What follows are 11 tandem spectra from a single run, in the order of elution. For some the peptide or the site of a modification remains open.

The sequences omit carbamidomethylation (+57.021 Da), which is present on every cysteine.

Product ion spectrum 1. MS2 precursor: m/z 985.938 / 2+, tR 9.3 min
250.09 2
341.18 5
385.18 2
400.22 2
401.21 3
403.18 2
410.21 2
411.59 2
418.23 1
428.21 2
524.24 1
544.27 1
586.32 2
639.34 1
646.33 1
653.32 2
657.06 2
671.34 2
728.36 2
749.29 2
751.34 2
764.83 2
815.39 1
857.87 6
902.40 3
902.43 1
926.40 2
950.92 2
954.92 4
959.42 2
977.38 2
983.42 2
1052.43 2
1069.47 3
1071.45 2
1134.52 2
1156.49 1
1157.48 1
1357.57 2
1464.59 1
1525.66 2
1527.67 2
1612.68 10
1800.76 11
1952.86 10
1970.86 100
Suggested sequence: AVSTSPAGGSSSGSSGGSSSGSGR, high, 90%
Calculated monoisotopic mass: 1969.8573 Da | Precursor neutral mass: 1969.861 Da | Order not shown by the fragments: A1-V2, S3-T4, P6-A7, S12-S15, G16-R24
Peak annotations: b4-H2O (341.18) | b5-H2O (428.21) | b8-H2O (653.32) | b8 (671.34) | b9 (728.36) | y9 (751.34) | b10 (815.39) | b11 (902.43) | y13-NH3 (1052.43) | y13 (1069.47) | y14 (1156.49) | y17 (1357.57) | y19 (1525.66) | y20 (1612.68) | y22 (1800.76) | parent (1970.86)

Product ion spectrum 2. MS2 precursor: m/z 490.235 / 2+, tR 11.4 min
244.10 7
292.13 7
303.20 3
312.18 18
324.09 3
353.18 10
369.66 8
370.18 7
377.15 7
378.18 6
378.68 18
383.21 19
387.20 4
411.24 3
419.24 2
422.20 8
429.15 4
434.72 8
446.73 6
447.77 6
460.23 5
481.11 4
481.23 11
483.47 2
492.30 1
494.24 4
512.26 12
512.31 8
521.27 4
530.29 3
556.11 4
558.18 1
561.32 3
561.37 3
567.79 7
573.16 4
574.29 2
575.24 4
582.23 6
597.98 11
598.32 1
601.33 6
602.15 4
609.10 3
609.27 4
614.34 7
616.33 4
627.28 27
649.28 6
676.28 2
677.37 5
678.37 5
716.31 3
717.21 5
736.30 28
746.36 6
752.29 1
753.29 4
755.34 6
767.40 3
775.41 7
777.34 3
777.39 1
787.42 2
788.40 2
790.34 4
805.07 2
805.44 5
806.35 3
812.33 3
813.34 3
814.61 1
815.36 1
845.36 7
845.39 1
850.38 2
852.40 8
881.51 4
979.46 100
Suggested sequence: (pyro)-QIQDEAHR, very high, 99%
Calculated monoisotopic mass: 978.4519 Da | Precursor neutral mass: 978.455 Da | Order not shown by the fragments: H7-R8
Peak annotations: y2 (312.18) | b3 (353.18) | y6-NH3++ (369.66) | y6++ (378.18) | y3 (383.21) | y7++ (434.72) | parent-H2O++ (481.23) | y4-H2O (494.24) | y4 (512.26) | y5-H2O (609.27) | y5 (627.28) | y6 (755.34) | parent (979.46)

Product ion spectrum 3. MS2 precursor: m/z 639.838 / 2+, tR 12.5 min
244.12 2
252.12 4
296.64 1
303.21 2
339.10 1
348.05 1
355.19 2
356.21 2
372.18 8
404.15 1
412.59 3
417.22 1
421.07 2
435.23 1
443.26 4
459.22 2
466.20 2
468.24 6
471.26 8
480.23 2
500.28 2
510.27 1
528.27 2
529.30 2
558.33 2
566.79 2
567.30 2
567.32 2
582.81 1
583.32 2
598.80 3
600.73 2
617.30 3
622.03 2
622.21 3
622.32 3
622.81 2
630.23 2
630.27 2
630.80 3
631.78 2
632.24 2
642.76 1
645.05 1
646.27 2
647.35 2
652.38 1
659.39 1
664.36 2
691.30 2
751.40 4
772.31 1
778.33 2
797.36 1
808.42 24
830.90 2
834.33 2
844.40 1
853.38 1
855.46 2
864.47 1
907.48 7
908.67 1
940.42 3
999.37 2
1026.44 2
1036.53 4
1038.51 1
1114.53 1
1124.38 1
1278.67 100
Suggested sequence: GGKEVGSPVTGYK, very high, 99%
Calculated monoisotopic mass: 1277.6616 Da | Precursor neutral mass: 1277.661 Da | Order not shown by the fragments: T10-Y12
Peak annotations: int PVTG (355.19) | b4 (372.18) | a5 (443.26) | y4 (468.24) | b5 (471.26) | a6 (500.28) | b6-H2O (510.27) | b6 (528.27) | b12++ (566.79) | y5 (567.32) | y11++ (582.81) | y6-NH3 (647.35) | y6 (664.36) | y7 (751.40) | y8 (808.42) | y9 (907.48) | y10 (1036.53) | parent (1278.67)

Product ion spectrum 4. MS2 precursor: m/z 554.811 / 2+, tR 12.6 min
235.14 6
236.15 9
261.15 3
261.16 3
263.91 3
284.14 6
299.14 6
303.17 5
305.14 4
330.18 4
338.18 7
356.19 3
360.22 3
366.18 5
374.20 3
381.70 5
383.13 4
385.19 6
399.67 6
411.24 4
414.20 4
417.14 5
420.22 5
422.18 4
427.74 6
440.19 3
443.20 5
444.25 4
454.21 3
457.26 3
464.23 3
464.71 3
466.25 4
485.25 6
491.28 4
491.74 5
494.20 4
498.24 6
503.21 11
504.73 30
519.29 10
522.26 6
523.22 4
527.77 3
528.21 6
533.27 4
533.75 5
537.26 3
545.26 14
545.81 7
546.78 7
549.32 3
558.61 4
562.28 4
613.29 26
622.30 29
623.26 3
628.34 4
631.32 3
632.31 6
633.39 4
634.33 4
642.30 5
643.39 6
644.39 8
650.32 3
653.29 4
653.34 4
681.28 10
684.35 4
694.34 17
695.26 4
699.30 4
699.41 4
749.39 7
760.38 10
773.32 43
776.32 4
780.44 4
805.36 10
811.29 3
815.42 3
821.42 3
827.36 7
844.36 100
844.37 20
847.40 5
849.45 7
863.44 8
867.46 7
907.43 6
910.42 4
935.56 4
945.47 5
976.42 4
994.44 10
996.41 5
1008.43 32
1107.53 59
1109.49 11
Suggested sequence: AGLSHSPVVGGK, high, 90%
Calculated monoisotopic mass: 1107.6037 Da | Precursor neutral mass: 1107.607 Da | Order not shown by the fragments: G2-L3, S6-P7, G10-K12
Peak annotations: y3 (261.15) | y4 (360.22) | b5 (466.25) | y11++ (519.29) | parent-H2O++ (545.81) | b7-H2O (632.31) | y7 (643.39) | b7 (650.32) | b8 (749.39) | y8 (780.44) | y9-H2O (849.45) | y9 (867.46)

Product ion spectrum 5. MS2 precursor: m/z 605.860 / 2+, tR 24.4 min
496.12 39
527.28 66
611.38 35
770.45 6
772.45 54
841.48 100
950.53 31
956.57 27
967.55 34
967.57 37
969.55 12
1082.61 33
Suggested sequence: KQIAGLIGADPK, high, 90%
Calculated monoisotopic mass: 1209.7081 Da | Precursor neutral mass: 1209.705 Da | Order not shown by the fragments: Q2-I3, G5-L6, I7-D10, P11-K12
Peak annotations: b6 (611.38) | y8 (770.45) | y9 (841.48) | b10-NH3 (950.53) | b10 (967.55) | y11 (1082.61)

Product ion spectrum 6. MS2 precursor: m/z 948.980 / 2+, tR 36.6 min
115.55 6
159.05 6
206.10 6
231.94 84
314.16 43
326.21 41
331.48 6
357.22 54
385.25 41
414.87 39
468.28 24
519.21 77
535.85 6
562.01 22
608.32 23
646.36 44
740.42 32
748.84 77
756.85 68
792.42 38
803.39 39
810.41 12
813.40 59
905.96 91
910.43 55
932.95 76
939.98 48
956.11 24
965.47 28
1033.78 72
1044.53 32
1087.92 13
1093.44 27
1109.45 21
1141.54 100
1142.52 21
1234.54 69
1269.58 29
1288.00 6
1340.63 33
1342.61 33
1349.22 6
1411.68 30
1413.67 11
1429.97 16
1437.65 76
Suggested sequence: SAILTAAQCATYDEVKR, high, 90%
Calculated monoisotopic mass: 1895.9411 Da | Precursor neutral mass: 1895.945 Da | Order not shown by the fragments: S1-I3, C9-Y12, D13-R17
Peak annotations: b4 (385.25) | b5-H2O (468.28) | y5 (646.36) | y13++ (756.85) | y14++ (813.40) | parent-H2O++ (939.98) | y9 (1141.54) | y10 (1269.58) | y11 (1340.63) | y12 (1411.68)

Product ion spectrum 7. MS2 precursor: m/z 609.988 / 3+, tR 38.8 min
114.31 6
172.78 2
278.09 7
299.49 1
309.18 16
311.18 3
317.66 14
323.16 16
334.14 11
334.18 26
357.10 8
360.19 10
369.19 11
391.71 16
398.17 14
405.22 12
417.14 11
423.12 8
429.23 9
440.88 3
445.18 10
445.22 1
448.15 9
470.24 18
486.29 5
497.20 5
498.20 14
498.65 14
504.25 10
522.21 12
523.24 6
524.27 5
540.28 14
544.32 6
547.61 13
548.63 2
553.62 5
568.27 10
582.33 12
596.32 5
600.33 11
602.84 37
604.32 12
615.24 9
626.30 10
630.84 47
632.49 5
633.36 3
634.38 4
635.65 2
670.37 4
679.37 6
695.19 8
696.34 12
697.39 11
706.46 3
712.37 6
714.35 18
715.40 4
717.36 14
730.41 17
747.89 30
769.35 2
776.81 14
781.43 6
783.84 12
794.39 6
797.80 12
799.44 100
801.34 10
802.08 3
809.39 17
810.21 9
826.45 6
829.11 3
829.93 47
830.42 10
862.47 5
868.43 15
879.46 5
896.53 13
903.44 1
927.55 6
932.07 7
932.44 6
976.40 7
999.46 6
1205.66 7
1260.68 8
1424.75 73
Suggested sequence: GIYAYGFEKPSAIQQR, moderate, 75%; alternatively GLYAYGFEKPSAIQQR, very low, 15%
Precursor neutral mass: 1826.942 Da
Peak annotations under the best match: int GFE (334.14) | b3 (334.18) | y7-NH3++ (391.71) | int YAY (398.17) | b4 (405.22) | int YGFE (497.20) | y4 (544.32) | b5 (568.27) | y11++ (630.84) | y12++ (712.37) | y13++ (747.89) | y7-H2O (781.43) | y7 (799.44) | y8 (927.55) | y11 (1260.68)

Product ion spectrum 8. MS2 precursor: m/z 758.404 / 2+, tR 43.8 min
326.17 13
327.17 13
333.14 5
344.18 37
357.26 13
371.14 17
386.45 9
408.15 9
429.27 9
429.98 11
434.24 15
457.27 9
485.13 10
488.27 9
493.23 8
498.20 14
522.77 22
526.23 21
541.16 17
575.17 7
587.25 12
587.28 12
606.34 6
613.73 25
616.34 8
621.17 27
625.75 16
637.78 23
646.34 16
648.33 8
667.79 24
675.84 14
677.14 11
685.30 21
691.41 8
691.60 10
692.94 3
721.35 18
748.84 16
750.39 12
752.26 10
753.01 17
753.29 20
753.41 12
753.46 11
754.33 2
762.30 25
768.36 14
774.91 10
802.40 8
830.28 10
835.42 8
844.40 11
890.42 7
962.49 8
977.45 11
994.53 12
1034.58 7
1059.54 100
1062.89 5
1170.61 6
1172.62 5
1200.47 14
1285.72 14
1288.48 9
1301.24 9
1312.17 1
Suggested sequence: ETLLPAQDITSATR, high, 90%
Calculated monoisotopic mass: 1514.7940 Da | Precursor neutral mass: 1514.793 Da | Order not shown by the fragments: E1-T2, A6-Q7, D8-T10, S11-R14
Peak annotations: b3-H2O (326.17) | b3 (344.18) | y4 (434.24) | b4 (457.27) | b7 (753.41) | y9 (962.49) | y10 (1059.54) | y11 (1172.62) | y12 (1285.72)

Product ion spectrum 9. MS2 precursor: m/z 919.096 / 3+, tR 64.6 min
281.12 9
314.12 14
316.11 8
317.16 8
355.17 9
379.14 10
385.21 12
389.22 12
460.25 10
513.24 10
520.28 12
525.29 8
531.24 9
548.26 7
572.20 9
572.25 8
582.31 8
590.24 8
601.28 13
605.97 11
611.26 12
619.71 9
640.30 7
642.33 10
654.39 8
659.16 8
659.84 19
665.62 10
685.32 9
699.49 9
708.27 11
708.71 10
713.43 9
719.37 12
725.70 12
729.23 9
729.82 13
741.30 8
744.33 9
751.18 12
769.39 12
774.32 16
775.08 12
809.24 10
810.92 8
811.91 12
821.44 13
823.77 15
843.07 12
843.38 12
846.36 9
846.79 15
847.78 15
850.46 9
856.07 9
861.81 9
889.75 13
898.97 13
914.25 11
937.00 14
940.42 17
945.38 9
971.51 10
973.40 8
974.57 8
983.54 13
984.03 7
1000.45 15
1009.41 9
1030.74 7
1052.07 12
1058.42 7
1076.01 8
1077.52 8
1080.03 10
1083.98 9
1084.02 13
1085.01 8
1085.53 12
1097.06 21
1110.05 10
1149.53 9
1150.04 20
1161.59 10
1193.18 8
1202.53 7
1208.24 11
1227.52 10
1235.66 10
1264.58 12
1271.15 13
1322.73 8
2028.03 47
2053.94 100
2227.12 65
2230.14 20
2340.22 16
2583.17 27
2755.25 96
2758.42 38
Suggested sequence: TAGPMMIGCSEGGTSIEDLAEKFPEK, high, 90%
Calculated monoisotopic mass: 2754.2551 Da | Precursor neutral mass: 2754.266 Da | Order not shown by the fragments: T1-A2, G3-M5, G8-E11, G12-S15, I16-A20, E21-K22, F23-K26
Peak annotations: y6++ (389.22) | y4 (520.28) | y11++ (659.84) | y15++ (810.92) | y20++ (1084.02) | y21++ (1149.53) | y21++ isotope (1150.04) | y19 (2053.94) | y24 (2583.17)

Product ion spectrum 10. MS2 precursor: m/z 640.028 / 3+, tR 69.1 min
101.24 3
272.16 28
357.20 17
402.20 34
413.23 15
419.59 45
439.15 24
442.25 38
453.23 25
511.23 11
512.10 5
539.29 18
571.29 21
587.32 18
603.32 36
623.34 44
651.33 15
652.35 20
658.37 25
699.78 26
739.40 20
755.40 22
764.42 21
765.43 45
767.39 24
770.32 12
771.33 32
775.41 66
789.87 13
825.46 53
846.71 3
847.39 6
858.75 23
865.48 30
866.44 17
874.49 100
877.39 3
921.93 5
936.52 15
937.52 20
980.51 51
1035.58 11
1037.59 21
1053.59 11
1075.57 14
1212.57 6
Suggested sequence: VAVVEAADKVATLEAYLR, high, 90%
Calculated monoisotopic mass: 1917.0571 Da | Precursor neutral mass: 1917.062 Da | Order not shown by the fragments: V1-A2, E5-D8, L13-R18
Peak annotations: b9++ (442.25) | b8 (755.40) | y6 (764.42) | y14++ (775.41) | y7 (865.48) | y16++ (874.49) | y8 (936.52) | y9 (1035.58) | b11 (1053.59)

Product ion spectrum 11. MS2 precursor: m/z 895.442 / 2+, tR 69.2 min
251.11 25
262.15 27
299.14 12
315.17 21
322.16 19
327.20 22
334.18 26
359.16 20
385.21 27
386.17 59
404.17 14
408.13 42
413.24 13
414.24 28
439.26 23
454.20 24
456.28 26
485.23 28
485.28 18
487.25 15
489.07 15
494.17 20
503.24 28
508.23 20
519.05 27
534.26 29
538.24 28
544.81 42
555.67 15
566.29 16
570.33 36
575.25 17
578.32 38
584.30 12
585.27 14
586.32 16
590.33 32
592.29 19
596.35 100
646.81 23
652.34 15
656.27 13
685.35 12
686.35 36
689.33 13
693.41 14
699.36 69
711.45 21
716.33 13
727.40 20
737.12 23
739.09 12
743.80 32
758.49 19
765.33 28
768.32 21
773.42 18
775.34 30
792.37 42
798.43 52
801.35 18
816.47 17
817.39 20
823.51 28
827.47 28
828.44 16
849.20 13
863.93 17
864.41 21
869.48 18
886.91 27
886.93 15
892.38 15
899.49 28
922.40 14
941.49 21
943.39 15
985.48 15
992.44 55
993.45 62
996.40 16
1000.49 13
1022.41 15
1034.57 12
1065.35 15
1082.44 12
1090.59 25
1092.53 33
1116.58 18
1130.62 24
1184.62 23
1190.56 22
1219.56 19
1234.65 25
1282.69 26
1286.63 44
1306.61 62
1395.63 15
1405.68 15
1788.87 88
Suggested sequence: EAALVSQVAEDMAAAASR, high, 90%
Calculated monoisotopic mass: 1788.8676 Da | Precursor neutral mass: 1788.869 Da | Order not shown by the fragments: E1-L4, D11-A16, S17-R18
Peak annotations: y2 (262.15) | b4 (385.21) | b7 (699.36) | y8-NH3 (775.34) | y8 (792.37) | b8 (798.43) | b9 (869.48) | parent-NH3++ (886.93) | y10 (992.44) | y10 isotope (993.45) | y12 (1219.56) | y13 (1306.61) | y14 (1405.68)

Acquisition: The sample was taken from Chlamydomonas reinhardtii. The study asks how mitochondrial complex I, including the ferredoxin bridge and carbonic anhydrase domain, is assembled in Chlamydomonas reinhardtii, focusing on the assembly factor NDUFAF3. Mitochondria from a strain with C-terminally 3xFLAG-tagged NDUFAF3 were used for anti-FLAG immunoprecipitations, compared with wild-type mitochondria. Protein G immunoprecipitations with or without TYKY antibodies were also run, and interacting proteins were identified by mass spectrometry. The peptides result from digestion with trypsin. MS instrument: Q Exactive.